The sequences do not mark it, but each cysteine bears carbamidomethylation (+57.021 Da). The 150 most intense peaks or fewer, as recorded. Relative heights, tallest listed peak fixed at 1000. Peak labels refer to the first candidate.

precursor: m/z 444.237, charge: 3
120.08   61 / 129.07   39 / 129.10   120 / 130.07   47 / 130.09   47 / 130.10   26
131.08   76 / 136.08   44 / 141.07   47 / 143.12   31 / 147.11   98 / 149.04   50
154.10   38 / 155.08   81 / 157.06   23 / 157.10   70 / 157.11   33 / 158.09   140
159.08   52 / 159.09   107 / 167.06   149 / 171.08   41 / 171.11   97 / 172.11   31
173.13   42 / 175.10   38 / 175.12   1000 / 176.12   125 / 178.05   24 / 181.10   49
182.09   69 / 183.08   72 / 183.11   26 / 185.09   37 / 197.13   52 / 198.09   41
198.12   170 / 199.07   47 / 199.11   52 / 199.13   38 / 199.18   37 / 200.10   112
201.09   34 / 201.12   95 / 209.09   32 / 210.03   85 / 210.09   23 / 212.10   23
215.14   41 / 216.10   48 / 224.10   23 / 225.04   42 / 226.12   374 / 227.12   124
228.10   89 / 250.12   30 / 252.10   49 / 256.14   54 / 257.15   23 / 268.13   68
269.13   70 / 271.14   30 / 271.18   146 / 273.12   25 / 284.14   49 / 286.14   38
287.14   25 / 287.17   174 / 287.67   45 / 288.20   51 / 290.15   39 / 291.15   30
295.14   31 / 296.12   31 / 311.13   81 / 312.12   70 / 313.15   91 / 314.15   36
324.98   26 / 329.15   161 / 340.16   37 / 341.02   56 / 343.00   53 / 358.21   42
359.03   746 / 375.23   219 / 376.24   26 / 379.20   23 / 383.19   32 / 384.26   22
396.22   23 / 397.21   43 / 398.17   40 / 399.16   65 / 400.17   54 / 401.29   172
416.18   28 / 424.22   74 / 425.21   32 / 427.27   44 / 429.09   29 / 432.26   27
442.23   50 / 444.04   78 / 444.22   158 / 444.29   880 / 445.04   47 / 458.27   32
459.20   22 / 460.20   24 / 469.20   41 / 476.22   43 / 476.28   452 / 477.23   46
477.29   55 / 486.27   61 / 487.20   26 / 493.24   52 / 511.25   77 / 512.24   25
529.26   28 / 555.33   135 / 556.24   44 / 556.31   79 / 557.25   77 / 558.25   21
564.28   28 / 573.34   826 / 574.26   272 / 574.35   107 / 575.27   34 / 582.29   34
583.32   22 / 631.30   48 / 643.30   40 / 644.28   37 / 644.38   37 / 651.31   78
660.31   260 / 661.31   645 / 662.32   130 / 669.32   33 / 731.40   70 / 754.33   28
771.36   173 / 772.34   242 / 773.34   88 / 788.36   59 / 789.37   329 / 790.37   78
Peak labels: 157.11 = y1-18; 158.09 = y1-17; 172.11 = a2; 175.12 = y1; 176.12 = y1+i; 182.09 = b2-18; 183.08 = b2-17; 200.10 = b2; 268.13 = internal PTS-18; 271.18 = y2-17; 286.14 = internal PTS; 287.17 = y5(2+); 287.67 = y5(2+)+i; 288.20 = y2; 311.13 = b3-18; 312.12 = b3-17; 329.15 = b3; 358.21 = y3-17; 375.23 = y3; 376.24 = y3+i; 424.22 = b4-18; 425.21 = b4-17; 442.23 = b4; 458.27 = y4-18; 476.28 = y4; 477.29 = y4+i; 511.25 = b5-18; 512.24 = b5-17; 529.26 = b5; 555.33 = y5-18; 556.31 = y5-17; 573.34 = y5; 574.35 = y5+i; 582.29 = b6-18; 644.38 = y6; 669.32 = b7-18; 731.40 = y7
Sequence: QAEISASAPTSLR
P(correct): 99%
Alternative assignments: none
Calculated monoisotopic mass: 1329.6888 Da
Source protein: Sex hormone-binding globulin (SHBG, P04278)
Residues: 203-215
Observed mass: 1329.689 Da
Order not shown by the fragments: Q1-A2

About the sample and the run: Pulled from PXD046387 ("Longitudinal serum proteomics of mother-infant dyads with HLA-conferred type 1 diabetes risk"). The analysed material came from Homo sapiens. Serum proteomes were profiled longitudinally in mother-infant dyads with HLA-conferred type 1 diabetes susceptibility, where infants were weaned to extensively hydrolyzed or regular infant formula. Maternal samples were taken in pregnancy, at delivery and postpartum, and infant samples from cord blood onward, to study feeding effects, dyad correlations and perinatal and age-related changes. Experimental condition: material: serum; clinical group: HLA-conferred type 1 diabetes risk; time: time of delivery. Enzymatic digestion was performed using trypsin. Precursors were fragmented using HCD; instrument: Q Exactive HF.